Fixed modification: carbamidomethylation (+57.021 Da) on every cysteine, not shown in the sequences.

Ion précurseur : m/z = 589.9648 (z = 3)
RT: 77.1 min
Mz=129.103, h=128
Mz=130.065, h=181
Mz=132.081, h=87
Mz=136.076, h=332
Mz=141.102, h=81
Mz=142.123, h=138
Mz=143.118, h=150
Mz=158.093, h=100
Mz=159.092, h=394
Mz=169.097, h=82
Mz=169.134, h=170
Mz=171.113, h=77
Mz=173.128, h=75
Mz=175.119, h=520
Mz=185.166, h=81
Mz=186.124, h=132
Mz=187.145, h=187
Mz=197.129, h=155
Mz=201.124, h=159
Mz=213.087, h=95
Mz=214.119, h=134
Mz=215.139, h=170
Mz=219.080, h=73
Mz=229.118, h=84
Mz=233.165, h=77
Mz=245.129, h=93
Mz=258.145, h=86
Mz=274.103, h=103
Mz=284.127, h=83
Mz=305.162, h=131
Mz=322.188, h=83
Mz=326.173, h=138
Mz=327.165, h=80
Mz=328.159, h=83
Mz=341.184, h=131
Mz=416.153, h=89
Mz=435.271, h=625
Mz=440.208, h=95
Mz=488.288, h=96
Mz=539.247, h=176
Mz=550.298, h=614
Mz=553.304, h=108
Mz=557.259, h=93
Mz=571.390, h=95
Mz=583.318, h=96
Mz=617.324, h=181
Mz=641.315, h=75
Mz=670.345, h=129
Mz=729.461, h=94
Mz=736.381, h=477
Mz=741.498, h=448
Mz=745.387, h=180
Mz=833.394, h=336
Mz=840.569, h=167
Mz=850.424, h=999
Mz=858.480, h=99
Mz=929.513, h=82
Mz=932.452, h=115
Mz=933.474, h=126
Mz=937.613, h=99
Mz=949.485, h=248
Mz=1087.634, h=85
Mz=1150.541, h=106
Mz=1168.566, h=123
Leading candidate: LTESGLSMVNWDLFR
Probability: 99%
Calculated monoisotopic mass: 1766.8662 Da; Matched intensity: 60%; Precursor neutral mass: 1766.873 Da
Peak assignments: 143.118 -> internal-GL-CO | 158.093 -> y1-NH3 | 159.092 -> imm. W | 171.113 -> internal-GL | 173.128 -> internal-LS-CO | 175.119 -> y1 | 186.124 -> internal-VN-CO | 187.145 -> a2 | 197.129 -> b2-H2O | 201.124 -> internal-LS | 214.119 -> internal-VN | 215.139 -> b2 | 219.080 -> internal-SM | 229.118 -> internal-DL | 258.145 -> internal-SGL | 274.103 -> internal-ESG | 305.162 -> y2-NH3 | 322.188 -> y2 | 326.173 -> b3-H2O | 435.271 -> y3 | 550.298 -> y4 | 583.318 -> b6-H2O | 670.345 -> b7-H2O | 736.381 -> y5 | 833.394 -> y6-NH3 | 850.424 -> y6 | 932.452 -> y7-NH3 | 949.485 -> y7 | 1150.541 -> y9-NH3

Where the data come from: The enzyme used for digestion was trypsin. The experiment used HCD for fragmentation.